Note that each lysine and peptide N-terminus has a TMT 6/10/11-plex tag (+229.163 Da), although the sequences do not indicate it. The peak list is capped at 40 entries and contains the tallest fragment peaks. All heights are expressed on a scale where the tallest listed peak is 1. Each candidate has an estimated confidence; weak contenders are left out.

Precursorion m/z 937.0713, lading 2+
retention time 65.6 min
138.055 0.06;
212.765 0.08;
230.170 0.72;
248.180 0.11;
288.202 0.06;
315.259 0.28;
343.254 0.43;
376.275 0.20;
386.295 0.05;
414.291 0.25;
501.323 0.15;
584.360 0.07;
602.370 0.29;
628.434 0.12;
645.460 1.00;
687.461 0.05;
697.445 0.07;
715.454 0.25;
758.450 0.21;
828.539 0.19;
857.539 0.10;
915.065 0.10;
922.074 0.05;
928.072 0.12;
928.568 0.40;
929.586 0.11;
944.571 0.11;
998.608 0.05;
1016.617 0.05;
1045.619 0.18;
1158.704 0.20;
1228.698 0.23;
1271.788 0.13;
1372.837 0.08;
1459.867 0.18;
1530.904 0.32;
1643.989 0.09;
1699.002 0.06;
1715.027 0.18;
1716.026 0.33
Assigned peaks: y1+ +K = 376.275 | y3+ +LR = 645.460 | y5+ +PD = 857.539 | y6+ +S = 944.571 | y7+ +T = 1045.619 | y8+ +L = 1158.704 | y9+ +I = 1271.788 | y10+ +T = 1372.837 | y11+ +S = 1459.867 | y12+ +A = 1530.904 | b1+ +I = 343.254 | b2+ +A = 414.291 | b3+ +S = 501.323 | b4+ +T = 602.370 | b5+ +I = 715.454 | b6+ +L = 828.539 | b7+ +T = 929.586 | b8+ +S = 1016.617 | b10+ +PD = 1228.698 | y3-NH3+ = 628.434 | b4-H2O+ = 584.360 | b5-H2O+ = 697.445 | b8-H2O+ = 998.608 | a1+ = 315.259 | a2+ = 386.295 | a5+ = 687.461 | p-H2O++ = 928.072 | p-NH3++ = 928.568 | tag ion = 230.170
Ranked matches:
  IASTILTSPDLRK (prob. 0.99)
Molecular formula: C78[13C]8H151N19[15N]2O24
Calculated mass: 1872.1450 Da
Explained intensity: 83%
Cleavages seen: 10 of 12
Residues whose order the peaks leave open: P9-D10, L11-R12

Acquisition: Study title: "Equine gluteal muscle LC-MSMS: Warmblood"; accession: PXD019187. The sample under study is from Equus caballus. Sample conditions: strain: Warmblood; material: gluteus medius muscle; mixed groups: myofibrillar myopathy and control horses in one TMT10 set; extract: RIPA buffer protein extract, tryptic peptides. Digestion protease: trypsin. Data acquired on Q Exactive HF.